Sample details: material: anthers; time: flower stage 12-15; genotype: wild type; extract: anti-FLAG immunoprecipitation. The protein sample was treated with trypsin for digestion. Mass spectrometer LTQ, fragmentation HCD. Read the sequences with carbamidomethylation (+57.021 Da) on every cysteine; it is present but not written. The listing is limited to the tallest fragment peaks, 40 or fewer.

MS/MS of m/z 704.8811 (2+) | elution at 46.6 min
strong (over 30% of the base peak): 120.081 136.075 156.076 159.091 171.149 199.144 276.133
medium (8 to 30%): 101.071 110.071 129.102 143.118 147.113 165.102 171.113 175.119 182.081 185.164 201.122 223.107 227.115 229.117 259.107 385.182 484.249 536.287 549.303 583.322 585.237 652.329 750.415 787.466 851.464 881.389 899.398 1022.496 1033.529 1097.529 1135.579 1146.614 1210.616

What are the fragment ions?
* 175.12 = y1
* 536.29 = y4
* 750.42 = y6
* 851.46 = y7
* 1097.53 = y9
* 1210.62 = y10
* 199.14 = b2
* 787.47 = y7-CH4SO
* 1033.53 = y9-CH4SO
* 1146.61 = y10-CH4SO
* 171.15 = a2

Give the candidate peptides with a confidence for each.
VVLDMTTLTIM[Oxidation]R (confident, 99%)

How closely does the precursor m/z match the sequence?
Since the calculated m/z is 704.8806, the error works out to +0.8 ppm.

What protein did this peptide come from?
26S proteasome regulatory subunit 10B homolog A (RPT4A, Q9SEI3), residues 104 to 115 (other genes whose proteins hold it: 4).

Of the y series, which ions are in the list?
y1, y4, y6, y7, y9 and y10.